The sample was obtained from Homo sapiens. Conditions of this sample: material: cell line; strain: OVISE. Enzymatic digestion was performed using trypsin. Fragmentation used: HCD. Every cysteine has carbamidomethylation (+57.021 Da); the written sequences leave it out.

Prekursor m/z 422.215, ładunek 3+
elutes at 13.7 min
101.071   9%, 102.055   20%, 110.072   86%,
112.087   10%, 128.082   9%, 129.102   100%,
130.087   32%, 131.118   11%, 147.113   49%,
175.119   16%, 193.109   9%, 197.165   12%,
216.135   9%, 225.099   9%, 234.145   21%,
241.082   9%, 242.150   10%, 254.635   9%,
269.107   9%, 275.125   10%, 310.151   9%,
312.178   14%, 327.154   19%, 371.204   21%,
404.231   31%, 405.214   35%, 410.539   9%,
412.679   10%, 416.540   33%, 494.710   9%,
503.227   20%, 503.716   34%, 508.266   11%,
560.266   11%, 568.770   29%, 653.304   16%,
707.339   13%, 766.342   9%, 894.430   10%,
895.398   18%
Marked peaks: 147.113 -> y1 +K, 234.145 -> y2 +S, 371.204 -> y3 +H, 508.266 -> y4 +H, 254.635 -> y4^2, 766.342 -> y6 +EE, 895.398 -> y7 +E, 568.770 -> y9^2 +LQ, 894.430 -> b7, 129.102 -> y1-18, 130.087 -> y1-17, 216.135 -> y2-18, 310.151 -> y5-18^2, 503.227 -> y8-18^2, 503.716 -> y8-17^2, 416.540 -> parent-17^3, 225.099 -> internal HS, 242.150 -> internal LQ, 275.125 -> internal HH, 101.071 -> Imm-Q, 102.055 -> Imm-E, 110.072 -> Imm-H
Rank 1: KLQEEEHHSK
Certainty: 0.99
Modifications: none; Molecular formula: C53H85N17O19; Calculated monoisotopic mass: 1263.6208 Da; Matched intensity: 69%; Backbone bonds with an ion: 7 of 9; Organism: Homo sapiens; Precursor neutral mass: 1263.623 Da